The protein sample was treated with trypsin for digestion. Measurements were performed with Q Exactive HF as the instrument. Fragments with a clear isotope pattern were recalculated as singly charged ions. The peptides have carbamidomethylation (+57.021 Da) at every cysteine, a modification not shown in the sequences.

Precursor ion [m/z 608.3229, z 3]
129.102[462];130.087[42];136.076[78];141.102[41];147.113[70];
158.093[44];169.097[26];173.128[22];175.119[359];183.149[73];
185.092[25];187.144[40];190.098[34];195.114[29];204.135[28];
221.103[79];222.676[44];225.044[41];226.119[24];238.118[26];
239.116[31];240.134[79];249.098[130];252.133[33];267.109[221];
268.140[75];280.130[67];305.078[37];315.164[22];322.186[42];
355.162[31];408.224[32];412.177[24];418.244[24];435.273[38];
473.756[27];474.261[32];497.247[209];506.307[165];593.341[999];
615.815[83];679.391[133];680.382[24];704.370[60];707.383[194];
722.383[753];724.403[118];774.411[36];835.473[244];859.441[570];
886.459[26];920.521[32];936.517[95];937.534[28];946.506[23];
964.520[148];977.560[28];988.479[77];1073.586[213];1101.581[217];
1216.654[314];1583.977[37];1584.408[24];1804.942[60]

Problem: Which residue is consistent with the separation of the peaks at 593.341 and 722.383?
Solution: The residue matching the gap of 129.042 is glutamate (E), residue mass 129.043.

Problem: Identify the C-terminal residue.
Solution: Arginine, i.e. R.

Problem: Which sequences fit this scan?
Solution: [Gln->pyro-Glu]-QTAGRPIKEHESALFR (confidence 0.99)

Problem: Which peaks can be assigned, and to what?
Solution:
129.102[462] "unassigned";130.087[42] "unassigned";136.076[78] "unassigned";141.102[41] "unassigned";147.113[70] "unassigned";
158.093[44] "y1-NH3";169.097[26] "unassigned";173.128[22] "unassigned";175.119[359] "y1";183.149[73] "unassigned";
185.092[25] "a2";187.144[40] "unassigned";190.098[34] "unassigned";195.114[29] "unassigned";204.135[28] "unassigned";
221.103[79] "unassigned";222.676[44] "unassigned";225.044[41] "unassigned";226.119[24] "unassigned";238.118[26] "unassigned";
239.116[31] "EH-CO internal";240.134[79] "unassigned";249.098[130] "EH-H2O internal";252.133[33] "unassigned";267.109[221] "EH internal";
268.140[75] "unassigned";280.130[67] "unassigned";305.078[37] "unassigned";315.164[22] "unassigned";322.186[42] "y2";
355.162[31] "unassigned";408.224[32] "unassigned";412.177[24] "unassigned";418.244[24] "b8++";435.273[38] "y3";
473.756[27] "b9-H2O++";474.261[32] "b9-H2O++ isotope";497.247[209] "b5";506.307[165] "y4";593.341[999] "y5";
615.815[83] "b11++";679.391[133] "a7";680.382[24] "unassigned";704.370[60] "y6-H2O";707.383[194] "b7";
722.383[753] "y6";724.403[118] "unassigned";774.411[36] "unassigned";835.473[244] "b8";859.441[570] "y7";
886.459[26] "unassigned";920.521[32] "unassigned";936.517[95] "unassigned";937.534[28] "unassigned";946.506[23] "b9-H2O";
964.520[148] "b9";977.560[28] "unassigned";988.479[77] "y8";1073.586[213] "a10";1101.581[217] "b10";
1216.654[314] "unassigned";1583.977[37] "unassigned";1584.408[24] "unassigned";1804.942[60] "unassigned"